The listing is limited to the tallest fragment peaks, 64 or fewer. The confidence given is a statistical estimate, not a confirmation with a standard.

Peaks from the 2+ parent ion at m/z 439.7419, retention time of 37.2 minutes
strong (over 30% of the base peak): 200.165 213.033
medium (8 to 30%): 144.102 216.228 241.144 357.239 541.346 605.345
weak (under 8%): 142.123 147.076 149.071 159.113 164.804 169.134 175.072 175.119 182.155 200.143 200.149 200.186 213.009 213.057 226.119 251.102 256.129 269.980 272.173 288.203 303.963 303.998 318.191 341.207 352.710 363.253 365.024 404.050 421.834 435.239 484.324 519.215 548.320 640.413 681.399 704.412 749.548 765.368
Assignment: SSVGLM(ox)IR
Conf.: 90%
Modifications: oxidation on M6 | Elemental formula: C36H67N11O12S | Theoretical neutral mass: 877.4691 Da | Mass error: +0.1 ppm | Bonds covered: 6 of 7
Ion assignments:
ion	m/z
y5	605.345
y5-CH4SO	541.346
y6-CH4SO	640.413
b2	175.072
a2	147.076
y6	704.412
y6(2+)	352.710
y2	288.203
b3-H2O	256.129
y4-CH4SO	484.324
y4	548.320
y1	175.119
y3	435.239

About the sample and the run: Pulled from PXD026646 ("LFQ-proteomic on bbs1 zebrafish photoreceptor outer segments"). The sample is from Danio rerio. Recorded for this sample: material: photoreceptor outer segments (retina); genotype: wild type sibling; time: adult, 5 months; extract: sucrose gradient enriched outer segments. Proteins were subjected to digestion with trypsin. MS/MS on Q Exactive HF, fragmentation by HCD.